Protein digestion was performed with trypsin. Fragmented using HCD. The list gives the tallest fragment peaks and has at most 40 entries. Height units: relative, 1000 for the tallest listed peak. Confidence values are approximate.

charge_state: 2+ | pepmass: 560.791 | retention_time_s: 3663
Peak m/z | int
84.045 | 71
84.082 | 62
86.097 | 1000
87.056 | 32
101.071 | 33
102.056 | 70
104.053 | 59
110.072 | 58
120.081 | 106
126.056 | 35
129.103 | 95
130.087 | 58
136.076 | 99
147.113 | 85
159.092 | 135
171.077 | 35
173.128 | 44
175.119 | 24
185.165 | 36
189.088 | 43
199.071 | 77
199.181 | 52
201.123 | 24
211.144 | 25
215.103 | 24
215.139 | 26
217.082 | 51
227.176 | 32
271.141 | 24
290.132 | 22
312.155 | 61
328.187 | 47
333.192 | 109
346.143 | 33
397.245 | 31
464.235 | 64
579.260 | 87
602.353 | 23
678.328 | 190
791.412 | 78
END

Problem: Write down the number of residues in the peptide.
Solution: 9 amino acid residues.

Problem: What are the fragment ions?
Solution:
Imm-E-H2O	84.045
Imm-K-NH3	84.082
Imm-L/I	86.097
a1	102.056
Imm-M	104.053
y1-H2O	129.103
y1-NH3	130.087
y1	147.113
Imm-W	159.092
int(SL-CO)	173.128
a2	189.088
b2-H2O	199.071
int(LI-CO)	199.181
int(SL)	201.123
int(VD)	215.103
b2	217.082
int(LI)	227.176
y4++	290.132
b3-H2O	312.155
int(IVD)	328.187
y2	333.192
int(VDM)	346.143
y3	464.235
y4	579.260
y5	678.328
y6	791.412

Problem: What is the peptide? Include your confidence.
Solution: ESLIVDMWK [99%]